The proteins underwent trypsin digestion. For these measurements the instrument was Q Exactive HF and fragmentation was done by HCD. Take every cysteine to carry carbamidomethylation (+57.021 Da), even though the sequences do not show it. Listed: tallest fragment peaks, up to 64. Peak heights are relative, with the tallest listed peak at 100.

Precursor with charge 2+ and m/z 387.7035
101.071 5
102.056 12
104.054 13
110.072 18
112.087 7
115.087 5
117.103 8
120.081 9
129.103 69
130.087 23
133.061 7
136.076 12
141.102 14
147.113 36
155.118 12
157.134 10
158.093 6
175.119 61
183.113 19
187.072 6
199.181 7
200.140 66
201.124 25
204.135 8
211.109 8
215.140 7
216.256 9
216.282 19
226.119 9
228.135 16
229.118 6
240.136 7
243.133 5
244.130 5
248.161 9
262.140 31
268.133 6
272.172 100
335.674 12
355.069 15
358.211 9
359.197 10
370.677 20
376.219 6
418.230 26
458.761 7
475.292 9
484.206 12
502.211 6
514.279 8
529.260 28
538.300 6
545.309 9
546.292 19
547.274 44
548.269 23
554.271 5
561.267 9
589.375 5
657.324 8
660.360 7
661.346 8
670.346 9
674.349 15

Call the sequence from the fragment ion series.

The precursor is at m/z 387.7035, its charge is 2+, and its neutral mass is 773.392 Da.

Start at 19.018 (water plus a proton) and follow the y series from the C-terminus:
y1 147.113: +128.095 = K
y2 262.140: +115.027 = D
y? 418.230: +156.090 = perhaps R, or G + V (order unknown)
y? 547.274: +129.044 = E
y? 660.360: +113.086 = L/I
Intact peptide (MH+) less the final y ion: 114.04 = N

Result: NLE[156.090 Da]DK, incomplete where a mass is shown. L is written for L/I.

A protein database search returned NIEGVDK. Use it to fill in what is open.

156.090 = GV (calculated 156.090)
The whole peptide comes to 773.392 Da, against 773.392 measured.

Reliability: secure
Ion assignments:
147.11,y1 +K
262.14,y2 +D
418.23,y4 +GV
547.27,y5 +E
660.36,y6 +I
228.14,b2 +NI
129.10,y1-H2O
130.09,y1-NH3
244.13,y2-H2O
529.26,y5-H2O
211.11,b2-NH3
200.14,a2
102.06,Imm-E